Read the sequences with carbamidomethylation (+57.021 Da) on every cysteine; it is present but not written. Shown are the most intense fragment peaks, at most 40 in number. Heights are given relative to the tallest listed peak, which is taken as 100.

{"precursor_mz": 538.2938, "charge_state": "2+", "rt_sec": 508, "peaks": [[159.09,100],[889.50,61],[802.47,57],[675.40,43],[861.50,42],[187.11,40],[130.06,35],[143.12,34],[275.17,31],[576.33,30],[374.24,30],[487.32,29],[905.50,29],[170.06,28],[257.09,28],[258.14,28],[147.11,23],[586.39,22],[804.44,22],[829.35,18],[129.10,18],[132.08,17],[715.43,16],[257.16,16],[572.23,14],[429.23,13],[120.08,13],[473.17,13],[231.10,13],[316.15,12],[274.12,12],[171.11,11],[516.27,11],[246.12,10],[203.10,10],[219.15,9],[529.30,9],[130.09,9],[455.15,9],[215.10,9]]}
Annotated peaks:
m/z 147.11: y1 +K
m/z 275.17: y2 +Q
m/z 374.24: y3 +V
m/z 487.32: y4 +L
m/z 586.39: y5 +V
m/z 715.43: y6 +E
m/z 802.47: y7 +S
m/z 889.50: y8 +S
m/z 274.12: b2 +WS
m/z 129.10: y1-H2O
m/z 130.09: y1-NH3
m/z 257.16: y2-H2O
m/z 258.14: y2-NH3
m/z 246.12: a2
m/z 316.15: internal-SEV
m/z 429.23: internal-SEVL
m/z 159.09: imm W
Sequences that fit:
1. WSSEVLVQK (confidence 99%)
Calculated monoisotopic mass: 1074.5710 Da
Explained intensity: 50%
Backbone bonds with an ion: 8 of 8
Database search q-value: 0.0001

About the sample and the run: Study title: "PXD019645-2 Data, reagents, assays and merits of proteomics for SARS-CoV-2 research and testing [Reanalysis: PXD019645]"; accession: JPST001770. The enzyme used for digestion was trypsin. Source instrument: Orbitrap Fusion Lumos.